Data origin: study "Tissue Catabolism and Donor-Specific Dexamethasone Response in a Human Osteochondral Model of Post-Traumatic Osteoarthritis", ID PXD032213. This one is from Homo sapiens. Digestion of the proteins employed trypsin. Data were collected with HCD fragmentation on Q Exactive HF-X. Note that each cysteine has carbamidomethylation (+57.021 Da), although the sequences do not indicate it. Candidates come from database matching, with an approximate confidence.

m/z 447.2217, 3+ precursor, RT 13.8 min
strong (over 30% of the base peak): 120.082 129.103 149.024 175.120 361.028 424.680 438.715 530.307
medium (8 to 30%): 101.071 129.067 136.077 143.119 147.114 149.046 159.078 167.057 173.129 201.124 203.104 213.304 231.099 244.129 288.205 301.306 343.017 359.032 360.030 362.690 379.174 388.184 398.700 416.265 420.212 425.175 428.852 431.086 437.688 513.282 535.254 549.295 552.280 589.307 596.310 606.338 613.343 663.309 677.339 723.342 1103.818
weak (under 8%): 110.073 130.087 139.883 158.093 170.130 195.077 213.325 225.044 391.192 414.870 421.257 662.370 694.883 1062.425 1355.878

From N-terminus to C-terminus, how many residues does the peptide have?
Length: 11 residues.

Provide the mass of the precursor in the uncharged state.
1338.643 Da. Working: subtract the proton mass 1.00728 from the m/z, then multiply by 3.

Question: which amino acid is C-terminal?
R = arginine.

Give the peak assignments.
101.071,Imm-Q
120.082,Imm-F
158.093,y1-NH3
175.120,y1
244.129,b2
288.205,y2
388.184,b4
416.265,y3
513.282,y4-NH3
530.307,y4
535.254,b5
613.343,y5-CH4SO
663.309,b6
677.339,y5

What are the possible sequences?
{"KDSGFQM(+15.99)NQLR": "99%"}

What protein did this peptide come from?
Serotransferrin (TF, P02787), residues 122 to 132.

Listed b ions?
b2, b4, b5 and b6.

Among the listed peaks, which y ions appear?
y1, y2, y3, y4 and y5.